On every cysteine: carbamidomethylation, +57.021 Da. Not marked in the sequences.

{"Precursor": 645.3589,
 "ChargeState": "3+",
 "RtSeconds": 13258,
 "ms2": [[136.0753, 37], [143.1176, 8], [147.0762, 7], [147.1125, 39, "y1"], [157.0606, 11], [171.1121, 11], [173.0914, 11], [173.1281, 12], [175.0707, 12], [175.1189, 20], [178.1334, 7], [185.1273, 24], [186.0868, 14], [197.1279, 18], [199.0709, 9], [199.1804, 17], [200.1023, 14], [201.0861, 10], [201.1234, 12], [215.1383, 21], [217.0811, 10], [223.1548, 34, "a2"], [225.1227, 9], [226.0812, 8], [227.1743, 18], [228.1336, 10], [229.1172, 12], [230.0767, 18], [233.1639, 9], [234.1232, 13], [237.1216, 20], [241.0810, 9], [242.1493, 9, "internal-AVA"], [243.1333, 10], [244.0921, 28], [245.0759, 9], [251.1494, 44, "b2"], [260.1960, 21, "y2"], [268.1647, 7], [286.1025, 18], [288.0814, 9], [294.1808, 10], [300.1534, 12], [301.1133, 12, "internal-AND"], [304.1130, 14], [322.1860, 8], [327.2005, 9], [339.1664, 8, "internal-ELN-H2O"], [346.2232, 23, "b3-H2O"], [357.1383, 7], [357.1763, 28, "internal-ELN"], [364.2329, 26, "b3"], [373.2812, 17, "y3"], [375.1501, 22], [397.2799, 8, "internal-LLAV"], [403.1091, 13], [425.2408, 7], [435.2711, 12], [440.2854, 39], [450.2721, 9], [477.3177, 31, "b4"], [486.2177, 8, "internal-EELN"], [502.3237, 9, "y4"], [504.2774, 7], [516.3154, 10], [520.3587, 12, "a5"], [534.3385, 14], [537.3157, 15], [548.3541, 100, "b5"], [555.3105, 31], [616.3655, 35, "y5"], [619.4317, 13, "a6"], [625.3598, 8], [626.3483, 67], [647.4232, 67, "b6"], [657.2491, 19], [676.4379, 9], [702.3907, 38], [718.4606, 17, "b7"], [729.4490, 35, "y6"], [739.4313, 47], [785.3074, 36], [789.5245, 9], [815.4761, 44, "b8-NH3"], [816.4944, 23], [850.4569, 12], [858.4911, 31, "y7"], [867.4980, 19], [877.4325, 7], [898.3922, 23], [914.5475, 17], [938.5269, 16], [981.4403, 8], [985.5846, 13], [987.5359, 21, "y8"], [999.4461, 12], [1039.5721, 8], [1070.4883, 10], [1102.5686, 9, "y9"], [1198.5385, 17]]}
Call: HILLAVANDEELNQ(+0.98)LLK [highly likely] or HILLAVANDEELN(+0.98)QLLK [less likely]
Too few site-determining ions to place the modification firmly.
Theoretical neutral mass: 1933.0520 Da

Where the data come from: Source organism: Homo sapiens. Conditions of this sample: method: SILAC spike-in standard, Q Exactive LC-MS/MS. Enzyme used for proteolysis: trypsin. Fragment ions were generated by HCD.